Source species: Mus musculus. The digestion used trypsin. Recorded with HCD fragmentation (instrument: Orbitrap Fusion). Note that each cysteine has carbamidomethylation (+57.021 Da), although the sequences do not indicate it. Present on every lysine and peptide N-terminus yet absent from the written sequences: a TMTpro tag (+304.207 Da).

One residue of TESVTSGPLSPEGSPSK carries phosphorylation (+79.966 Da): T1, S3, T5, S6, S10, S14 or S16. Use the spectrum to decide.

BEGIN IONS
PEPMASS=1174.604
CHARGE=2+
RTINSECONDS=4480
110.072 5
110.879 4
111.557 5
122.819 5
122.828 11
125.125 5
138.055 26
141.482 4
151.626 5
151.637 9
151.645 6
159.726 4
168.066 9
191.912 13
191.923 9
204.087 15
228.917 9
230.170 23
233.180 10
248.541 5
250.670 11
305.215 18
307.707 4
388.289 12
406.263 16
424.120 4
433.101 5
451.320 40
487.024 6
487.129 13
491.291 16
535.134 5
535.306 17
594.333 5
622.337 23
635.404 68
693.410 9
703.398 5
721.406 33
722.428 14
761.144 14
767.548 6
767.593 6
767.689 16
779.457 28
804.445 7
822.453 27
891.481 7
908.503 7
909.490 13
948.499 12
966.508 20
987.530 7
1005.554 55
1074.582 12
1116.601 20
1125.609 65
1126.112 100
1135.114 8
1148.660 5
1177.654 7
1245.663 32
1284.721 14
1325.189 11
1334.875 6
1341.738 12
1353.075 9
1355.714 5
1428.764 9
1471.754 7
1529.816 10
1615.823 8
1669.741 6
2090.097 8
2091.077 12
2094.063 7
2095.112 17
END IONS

Modified at S10: TESVTSGPLS(+79.97)PEGSPSK. b6 at 909.490 and b7 at 966.508: consistent with S10, not with S6. The assignment to S10 agrees with y5 at 779.457, y6 at 908.503 and y7 at 1005.554, while the assignment to S14 does not. The signal assigned to b5 at 822.453, b6 at 909.490 and b7 at 966.508 is compatible with S10 and not with T5.

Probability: 0.99
Explained peaks: 451.320 -> y1, 635.404 -> y3, 779.457 -> y5, 908.503 -> y6, 1005.554 -> y7, 406.263 -> b1, 535.306 -> b2, 622.337 -> b3, 721.406 -> b4, 822.453 -> b5, 909.490 -> b6, 966.508 -> b7, 1074.582 -> y8-H3PO4, 1284.721 -> y10-H3PO4, 1341.738 -> y11-H3PO4, 1428.764 -> y12-H3PO4, 1529.816 -> y13-H3PO4, 703.398 -> b4-H2O, 804.445 -> b5-H2O, 891.481 -> b6-H2O, 948.499 -> b7-H2O, 1245.663 -> b10-H3PO4, 1471.754 -> b12-H3PO4, 1615.823 -> b14-H3PO4, 693.410 -> a4, 1125.609 -> prec-H3PO4(2+), 305.215 -> whole tag, 1126.112 -> prec-H3PO4(2+) M+1